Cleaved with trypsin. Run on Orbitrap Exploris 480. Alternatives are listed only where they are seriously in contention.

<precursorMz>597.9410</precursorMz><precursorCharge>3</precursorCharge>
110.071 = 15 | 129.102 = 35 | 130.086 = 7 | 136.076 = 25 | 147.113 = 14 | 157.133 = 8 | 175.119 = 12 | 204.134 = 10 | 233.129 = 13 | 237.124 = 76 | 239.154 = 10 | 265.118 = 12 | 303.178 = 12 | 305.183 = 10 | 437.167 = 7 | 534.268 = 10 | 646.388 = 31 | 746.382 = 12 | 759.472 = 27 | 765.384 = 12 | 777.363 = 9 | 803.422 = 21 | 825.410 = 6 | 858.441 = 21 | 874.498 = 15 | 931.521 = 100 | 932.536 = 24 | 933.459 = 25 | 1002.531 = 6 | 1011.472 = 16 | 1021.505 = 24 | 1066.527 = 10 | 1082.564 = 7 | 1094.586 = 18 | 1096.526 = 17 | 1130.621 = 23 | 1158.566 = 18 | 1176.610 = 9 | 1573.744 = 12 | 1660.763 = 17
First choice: MSTQDAHYGGNLVDGAR
Est. probability: 90%
PTMs: none
Elemental formula: C73H114N24O27S
Cleavages seen: 7 of 16
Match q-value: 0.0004
Observed mass: 1790.801 Da
Assignments:
175.119 y1
303.178 y3
858.441 y9
1021.505 y10
1158.566 y11
1573.744 y15
1660.763 y16
110.071 Imm-H
136.076 Imm-Y